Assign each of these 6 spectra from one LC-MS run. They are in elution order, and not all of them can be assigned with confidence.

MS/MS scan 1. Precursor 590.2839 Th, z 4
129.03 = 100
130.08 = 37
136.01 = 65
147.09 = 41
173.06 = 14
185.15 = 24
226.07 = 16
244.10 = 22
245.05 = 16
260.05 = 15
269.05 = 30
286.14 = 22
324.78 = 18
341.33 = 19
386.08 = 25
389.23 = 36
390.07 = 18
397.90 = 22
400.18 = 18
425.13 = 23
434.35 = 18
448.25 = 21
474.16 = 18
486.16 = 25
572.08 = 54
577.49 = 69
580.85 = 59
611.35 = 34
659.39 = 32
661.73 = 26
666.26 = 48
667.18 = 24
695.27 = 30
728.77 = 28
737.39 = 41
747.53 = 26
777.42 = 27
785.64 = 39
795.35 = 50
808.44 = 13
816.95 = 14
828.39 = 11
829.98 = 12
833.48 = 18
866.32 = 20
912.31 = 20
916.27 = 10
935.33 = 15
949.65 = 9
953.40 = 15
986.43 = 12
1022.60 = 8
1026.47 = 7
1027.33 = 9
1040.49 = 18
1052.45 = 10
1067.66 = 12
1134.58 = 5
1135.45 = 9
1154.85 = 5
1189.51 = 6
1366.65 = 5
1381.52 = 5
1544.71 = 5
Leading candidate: KGEAEFHLQNYSSAEESFRK via the M+1 peak
Confidence in the match: high, 99%
Monoisotopic mass: 2356.1084 Da
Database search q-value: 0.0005
Fragment ions:
129.03 = 100 [y1-H2O]
130.08 = 37 [?]
136.01 = 65 [imm(Y)]
147.09 = 41 [y1]
173.06 = 14 [?]
185.15 = 24 [?]
226.07 = 16 [?]
244.10 = 22 [?]
245.05 = 16 [?]
260.05 = 15 [?]
269.05 = 30 [y4++]
286.14 = 22 [y2-NH3]
324.78 = 18 [?]
341.33 = 19 [?]
386.08 = 25 [b4]
389.23 = 36 [?]
390.07 = 18 [?]
397.90 = 22 [?]
400.18 = 18 [b7++]
425.13 = 23 [?]
434.35 = 18 [?]
448.25 = 21 [?]
474.16 = 18 [?]
486.16 = 25 [?]
572.08 = 54 [?]
577.49 = 69 [b10++]
580.85 = 59 [?]
611.35 = 34 [?]
659.39 = 32 [y11++ or b11++]
661.73 = 26 [?]
666.26 = 48 [y5]
667.18 = 24 [y5 isotope]
695.27 = 30 [?]
728.77 = 28 [?]
737.39 = 41 [b13-H2O++]
747.53 = 26 [?]
777.42 = 27 [y6-H2O]
785.64 = 39 [?]
795.35 = 50 [y6]
808.44 = 13 [?]
816.95 = 14 [?]
828.39 = 11 [?]
829.98 = 12 [?]
833.48 = 18 [?]
866.32 = 20 [y7]
912.31 = 20 [b8]
916.27 = 10 [?]
935.33 = 15 [y8-H2O]
949.65 = 9 [?]
953.40 = 15 [y8]
986.43 = 12 [y16++]
1022.60 = 8 [?]
1026.47 = 7 [?]
1027.33 = 9 [?]
1040.49 = 18 [y9 or b9]
1052.45 = 10 [?]
1067.66 = 12 [?]
1134.58 = 5 [?]
1135.45 = 9 [?]
1154.85 = 5 [?]
1189.51 = 6 [?]
1366.65 = 5 [?]
1381.52 = 5 [?]
1544.71 = 5 [b14-H2O]

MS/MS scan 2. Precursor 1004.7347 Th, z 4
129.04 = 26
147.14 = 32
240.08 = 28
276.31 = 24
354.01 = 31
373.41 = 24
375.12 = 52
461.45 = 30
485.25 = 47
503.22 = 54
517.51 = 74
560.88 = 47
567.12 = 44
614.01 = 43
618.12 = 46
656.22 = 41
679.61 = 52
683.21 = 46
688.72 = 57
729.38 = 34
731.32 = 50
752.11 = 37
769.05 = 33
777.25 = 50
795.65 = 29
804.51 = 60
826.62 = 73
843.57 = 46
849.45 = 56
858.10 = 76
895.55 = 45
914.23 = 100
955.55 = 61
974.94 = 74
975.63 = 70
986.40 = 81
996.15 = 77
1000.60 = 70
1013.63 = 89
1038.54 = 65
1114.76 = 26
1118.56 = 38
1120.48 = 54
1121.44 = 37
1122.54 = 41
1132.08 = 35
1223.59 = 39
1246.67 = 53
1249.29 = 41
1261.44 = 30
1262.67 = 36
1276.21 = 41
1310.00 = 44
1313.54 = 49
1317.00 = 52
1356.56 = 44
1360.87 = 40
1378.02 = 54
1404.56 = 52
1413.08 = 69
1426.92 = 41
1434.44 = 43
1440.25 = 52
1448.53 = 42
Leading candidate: ESREQFQQVELDSNQTRPSTTTSSSASSTNIDDLKK via the M+1 peak
Confidence in the match: fairly high, 90%
Monoisotopic mass: 4013.9050 Da
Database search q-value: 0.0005
Fragment ions:
129.04 = 26 [y1-H2O]
147.14 = 32 [y1]
240.08 = 28 [?]
276.31 = 24 [?]
354.01 = 31 [?]
373.41 = 24 [b3]
375.12 = 52 [?]
461.45 = 30 [?]
485.25 = 47 [?]
503.22 = 54 [y4]
517.51 = 74 [b8++ or y9++]
560.88 = 47 [?]
567.12 = 44 [?]
614.01 = 43 [?]
618.12 = 46 [y5]
656.22 = 41 [?]
679.61 = 52 [?]
683.21 = 46 [?]
688.72 = 57 [?]
729.38 = 34 [?]
731.32 = 50 [y6]
752.11 = 37 [?]
769.05 = 33 [?]
777.25 = 50 [b6]
795.65 = 29 [?]
804.51 = 60 [?]
826.62 = 73 [?]
843.57 = 46 [?]
849.45 = 56 [?]
858.10 = 76 [?]
895.55 = 45 [?]
914.23 = 100 [?]
955.55 = 61 [?]
974.94 = 74 [?]
975.63 = 70 [?]
986.40 = 81 [?]
996.15 = 77 [?]
1000.60 = 70 [?]
1013.63 = 89 [?]
1038.54 = 65 [b17++]
1114.76 = 26 [b9-H2O]
1118.56 = 38 [?]
1120.48 = 54 [y10]
1121.44 = 37 [y10 isotope]
1122.54 = 41 [?]
1132.08 = 35 [?]
1223.59 = 39 [?]
1246.67 = 53 [?]
1249.29 = 41 [?]
1261.44 = 30 [b10]
1262.67 = 36 [?]
1276.21 = 41 [?]
1310.00 = 44 [?]
1313.54 = 49 [?]
1317.00 = 52 [?]
1356.56 = 44 [?]
1360.87 = 40 [?]
1378.02 = 54 [y26++]
1404.56 = 52 [?]
1413.08 = 69 [b25++]
1426.92 = 41 [?]
1434.44 = 43 [?]
1440.25 = 52 [?]
1448.53 = 42 [b26++]

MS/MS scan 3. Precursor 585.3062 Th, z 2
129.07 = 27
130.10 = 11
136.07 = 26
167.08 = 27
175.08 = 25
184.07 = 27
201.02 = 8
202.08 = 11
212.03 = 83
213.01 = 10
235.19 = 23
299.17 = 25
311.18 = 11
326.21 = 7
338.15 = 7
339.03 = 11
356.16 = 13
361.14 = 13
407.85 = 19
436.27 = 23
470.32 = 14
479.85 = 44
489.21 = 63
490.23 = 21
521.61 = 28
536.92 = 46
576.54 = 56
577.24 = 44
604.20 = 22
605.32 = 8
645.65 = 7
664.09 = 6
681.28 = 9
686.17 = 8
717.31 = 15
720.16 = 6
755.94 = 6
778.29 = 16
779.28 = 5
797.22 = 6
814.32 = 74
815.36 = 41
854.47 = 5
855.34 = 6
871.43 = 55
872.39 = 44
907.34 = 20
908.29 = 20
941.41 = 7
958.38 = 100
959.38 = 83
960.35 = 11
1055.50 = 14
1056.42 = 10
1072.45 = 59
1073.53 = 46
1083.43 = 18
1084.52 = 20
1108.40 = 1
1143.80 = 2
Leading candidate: PNSGPLDKWR
Confidence in the match: high, 99%
Monoisotopic mass: 1168.5989 Da
Precursor mass error: -0.9 ppm
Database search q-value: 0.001
Protein's organism: Xenopus laevis
Fragment ions:
129.07 = 27 [?]
130.10 = 11 [?]
136.07 = 26 [?]
167.08 = 27 [?]
175.08 = 25 [y1]
184.07 = 27 [a2]
201.02 = 8 [?]
202.08 = 11 [?]
212.03 = 83 [b2]
213.01 = 10 [?]
235.19 = 23 [?]
299.17 = 25 [b3]
311.18 = 11 [?]
326.21 = 7 [?]
338.15 = 7 [b4-H2O]
339.03 = 11 [b4-NH3]
356.16 = 13 [b4]
361.14 = 13 [y2]
407.85 = 19 [y6++]
436.27 = 23 [y7++]
470.32 = 14 [?]
479.85 = 44 [y8++]
489.21 = 63 [y3]
490.23 = 21 [y3 isotope]
521.61 = 28 [?]
536.92 = 46 [y9++]
576.54 = 56 [precursor-H2O++]
577.24 = 44 [precursor-NH3++]
604.20 = 22 [y4]
605.32 = 8 [y4 isotope]
645.65 = 7 [?]
664.09 = 6 [b7-NH3]
681.28 = 9 [b7]
686.17 = 8 [?]
717.31 = 15 [y5]
720.16 = 6 [?]
755.94 = 6 [?]
778.29 = 16 [?]
779.28 = 5 [?]
797.22 = 6 [y6-NH3]
814.32 = 74 [y6]
815.36 = 41 [y6 isotope]
854.47 = 5 [y7-NH3]
855.34 = 6 [?]
871.43 = 55 [y7]
872.39 = 44 [?]
907.34 = 20 [?]
908.29 = 20 [?]
941.41 = 7 [y8-NH3]
958.38 = 100 [y8]
959.38 = 83 [?]
960.35 = 11 [?]
1055.50 = 14 [y9-NH3]
1056.42 = 10 [y9-NH3 isotope]
1072.45 = 59 [y9]
1073.53 = 46 [y9 isotope]
1083.43 = 18 [?]
1084.52 = 20 [?]
1108.40 = 1 [?]
1143.80 = 2 [?]

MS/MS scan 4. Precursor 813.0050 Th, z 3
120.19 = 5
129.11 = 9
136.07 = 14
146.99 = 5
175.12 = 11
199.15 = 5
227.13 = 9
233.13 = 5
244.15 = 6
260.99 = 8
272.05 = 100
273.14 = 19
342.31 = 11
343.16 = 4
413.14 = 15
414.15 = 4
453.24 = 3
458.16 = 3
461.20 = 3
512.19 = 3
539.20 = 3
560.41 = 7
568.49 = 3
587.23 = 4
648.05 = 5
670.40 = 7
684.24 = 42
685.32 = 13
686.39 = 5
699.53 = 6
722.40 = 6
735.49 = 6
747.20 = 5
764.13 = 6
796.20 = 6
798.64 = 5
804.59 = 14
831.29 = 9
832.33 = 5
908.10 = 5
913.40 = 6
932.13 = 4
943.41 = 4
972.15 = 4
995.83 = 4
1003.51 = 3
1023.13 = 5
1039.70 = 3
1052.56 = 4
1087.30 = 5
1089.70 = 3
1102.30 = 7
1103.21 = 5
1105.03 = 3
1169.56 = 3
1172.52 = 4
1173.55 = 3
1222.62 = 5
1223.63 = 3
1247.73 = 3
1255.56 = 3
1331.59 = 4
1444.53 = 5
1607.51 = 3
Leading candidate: M(+15.99)ES(-18.01)CNAEHVCIGGGGYFPEADPR
Confidence in the match: very low, 15%
Could also be: M(+15.99)E(-18.01)SCNAEHVCIGGGGYFPEADPR (very low, 10%); M(+15.99)ESCNAE(-18.01)HVCIGGGGYFPEADPR (very low, 10%)
The site of the modification is ambiguous.
Fragment ions for the leading candidate:
120.19 = 5 [?]
129.11 = 9 [?]
136.07 = 14 [imm(Y)]
146.99 = 5 [?]
175.12 = 11 [y1]
199.15 = 5 [?]
227.13 = 9 [?]
233.13 = 5 [?]
244.15 = 6 [?]
260.99 = 8 [?]
272.05 = 100 [y2]
273.14 = 19 [?]
342.31 = 11 [?]
343.16 = 4 [?]
413.14 = 15 [?]
414.15 = 4 [?]
453.24 = 3 [?]
458.16 = 3 [y4]
461.20 = 3 [?]
512.19 = 3 [?]
539.20 = 3 [?]
560.41 = 7 [?]
568.49 = 3 [?]
587.23 = 4 [y5]
648.05 = 5 [?]
670.40 = 7 [?]
684.24 = 42 [y6]
685.32 = 13 [y6 isotope]
686.39 = 5 [?]
699.53 = 6 [?]
722.40 = 6 [b15++]
735.49 = 6 [?]
747.20 = 5 [?]
764.13 = 6 [?]
796.20 = 6 [?]
798.64 = 5 [?]
804.59 = 14 [?]
831.29 = 9 [y7]
832.33 = 5 [y7 isotope]
908.10 = 5 [?]
913.40 = 6 [?]
932.13 = 4 [?]
943.41 = 4 [?]
972.15 = 4 [?]
995.83 = 4 [?]
1003.51 = 3 [?]
1023.13 = 5 [?]
1039.70 = 3 [?]
1052.56 = 4 [?]
1087.30 = 5 [?]
1089.70 = 3 [?]
1102.30 = 7 [b10]
1103.21 = 5 [b10 isotope]
1105.03 = 3 [?]
1169.56 = 3 [?]
1172.52 = 4 [?]
1173.55 = 3 [?]
1222.62 = 5 [y12]
1223.63 = 3 [y12 isotope]
1247.73 = 3 [?]
1255.56 = 3 [?]
1331.59 = 4 [?]
1444.53 = 5 [?]
1607.51 = 3 [?]

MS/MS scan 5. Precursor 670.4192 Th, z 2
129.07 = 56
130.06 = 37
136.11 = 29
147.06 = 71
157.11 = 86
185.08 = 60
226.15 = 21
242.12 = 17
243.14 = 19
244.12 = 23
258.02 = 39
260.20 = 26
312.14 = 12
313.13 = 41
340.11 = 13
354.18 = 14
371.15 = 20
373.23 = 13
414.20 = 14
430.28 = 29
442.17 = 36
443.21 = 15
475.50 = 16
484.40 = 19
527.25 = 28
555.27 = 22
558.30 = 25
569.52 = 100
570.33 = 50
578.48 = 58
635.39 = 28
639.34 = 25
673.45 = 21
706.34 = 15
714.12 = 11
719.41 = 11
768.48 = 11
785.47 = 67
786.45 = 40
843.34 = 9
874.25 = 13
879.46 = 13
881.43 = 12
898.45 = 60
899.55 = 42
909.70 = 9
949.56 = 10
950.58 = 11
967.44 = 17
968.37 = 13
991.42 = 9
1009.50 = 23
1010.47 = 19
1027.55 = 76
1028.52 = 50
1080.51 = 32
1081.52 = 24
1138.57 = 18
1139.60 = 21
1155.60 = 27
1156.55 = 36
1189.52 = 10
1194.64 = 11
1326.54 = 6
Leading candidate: ALQELLNKGLIK
Confidence in the match: high, 99%
Monoisotopic mass: 1338.8235 Da
Precursor mass error: +0.3 ppm
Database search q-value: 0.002
Fragment ions:
129.07 = 56 [y1-H2O]
130.06 = 37 [?]
136.11 = 29 [?]
147.06 = 71 [y1]
157.11 = 86 [a2]
185.08 = 60 [b2]
226.15 = 21 [?]
242.12 = 17 [y2-H2O]
243.14 = 19 [y2-NH3]
244.12 = 23 [?]
258.02 = 39 [?]
260.20 = 26 [y2]
312.14 = 12 [?]
313.13 = 41 [b3]
340.11 = 13 [?]
354.18 = 14 [?]
371.15 = 20 [?]
373.23 = 13 [y3]
414.20 = 14 [a4]
430.28 = 29 [y4]
442.17 = 36 [b4]
443.21 = 15 [b4 isotope]
475.50 = 16 [?]
484.40 = 19 [b9++]
527.25 = 28 [a5]
555.27 = 22 [b5]
558.30 = 25 [y5]
569.52 = 100 [?]
570.33 = 50 [?]
578.48 = 58 [y10++]
635.39 = 28 [y11++]
639.34 = 25 [?]
673.45 = 21 [?]
706.34 = 15 [?]
714.12 = 11 [?]
719.41 = 11 [?]
768.48 = 11 [y7-NH3]
785.47 = 67 [y7]
786.45 = 40 [y7 isotope]
843.34 = 9 [?]
874.25 = 13 [?]
879.46 = 13 [?]
881.43 = 12 [?]
898.45 = 60 [y8]
899.55 = 42 [y8 isotope]
909.70 = 9 [?]
949.56 = 10 [b9-H2O]
950.58 = 11 [?]
967.44 = 17 [b9]
968.37 = 13 [b9 isotope]
991.42 = 9 [?]
1009.50 = 23 [?]
1010.47 = 19 [?]
1027.55 = 76 [y9]
1028.52 = 50 [y9 isotope]
1080.51 = 32 [b10]
1081.52 = 24 [b10 isotope]
1138.57 = 18 [?]
1139.60 = 21 [?]
1155.60 = 27 [y10]
1156.55 = 36 [?]
1189.52 = 10 [?]
1194.64 = 11 [?]
1326.54 = 6 [?]

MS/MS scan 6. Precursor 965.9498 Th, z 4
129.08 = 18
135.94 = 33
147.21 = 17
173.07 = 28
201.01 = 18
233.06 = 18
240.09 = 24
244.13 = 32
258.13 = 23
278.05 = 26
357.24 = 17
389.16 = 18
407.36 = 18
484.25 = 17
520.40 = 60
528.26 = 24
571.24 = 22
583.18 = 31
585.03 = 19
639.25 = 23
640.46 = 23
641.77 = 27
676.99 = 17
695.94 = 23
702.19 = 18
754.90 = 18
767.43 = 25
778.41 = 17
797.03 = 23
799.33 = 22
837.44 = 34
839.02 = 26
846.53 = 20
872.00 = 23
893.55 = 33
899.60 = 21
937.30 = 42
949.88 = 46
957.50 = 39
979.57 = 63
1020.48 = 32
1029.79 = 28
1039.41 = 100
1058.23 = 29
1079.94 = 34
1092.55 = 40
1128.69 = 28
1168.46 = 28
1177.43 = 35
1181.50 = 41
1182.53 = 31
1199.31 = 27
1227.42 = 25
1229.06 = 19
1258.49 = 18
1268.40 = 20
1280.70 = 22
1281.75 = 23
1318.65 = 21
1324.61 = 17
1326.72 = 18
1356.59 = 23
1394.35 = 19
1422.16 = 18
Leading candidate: QEPVANGAGNGDAVVPTNEEVEKAEEVSMETATVESTA via the M+1 peak
Confidence in the match: fairly high, 85%
Monoisotopic mass: 3858.7589 Da
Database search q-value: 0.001
Fragment ions:
129.08 = 18 [?]
135.94 = 33 [?]
147.21 = 17 [?]
173.07 = 28 [y2-H2O]
201.01 = 18 [?]
233.06 = 18 [?]
240.09 = 24 [b2-H2O]
244.13 = 32 [?]
258.13 = 23 [b2]
278.05 = 26 [y3]
357.24 = 17 [?]
389.16 = 18 [y4-H2O]
407.36 = 18 [y4]
484.25 = 17 [?]
520.40 = 60 [?]
528.26 = 24 [?]
571.24 = 22 [?]
583.18 = 31 [?]
585.03 = 19 [?]
639.25 = 23 [b6]
640.46 = 23 [?]
641.77 = 27 [?]
676.99 = 17 [?]
695.94 = 23 [?]
702.19 = 18 [?]
754.90 = 18 [?]
767.43 = 25 [b8]
778.41 = 17 [?]
797.03 = 23 [?]
799.33 = 22 [?]
837.44 = 34 [?]
839.02 = 26 [?]
846.53 = 20 [b18++]
872.00 = 23 [?]
893.55 = 33 [?]
899.60 = 21 [?]
937.30 = 42 [?]
949.88 = 46 [?]
957.50 = 39 [?]
979.57 = 63 [?]
1020.48 = 32 [y19++]
1029.79 = 28 [?]
1039.41 = 100 [y10]
1058.23 = 29 [?]
1079.94 = 34 [?]
1092.55 = 40 [?]
1128.69 = 28 [?]
1168.46 = 28 [?]
1177.43 = 35 [?]
1181.50 = 41 [b13]
1182.53 = 31 [b13 isotope]
1199.31 = 27 [?]
1227.42 = 25 [?]
1229.06 = 19 [?]
1258.49 = 18 [?]
1268.40 = 20 [?]
1280.70 = 22 [b14]
1281.75 = 23 [y24-H2O++]
1318.65 = 21 [?]
1324.61 = 17 [?]
1326.72 = 18 [?]
1356.59 = 23 [?]
1394.35 = 19 [?]
1422.16 = 18 [?]

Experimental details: Sample species: Xenopus laevis. The sample: material: egg extract; extract: biotinylated H3.3 N-terminal tail peptide pull-down, streptavidin beads. Enzyme used for proteolysis: trypsin. The instrument in this experiment was Orbitrap Fusion; ions were fragmented by HCD. Fragments were measured at unit resolution, so match them within 0.5 m/z.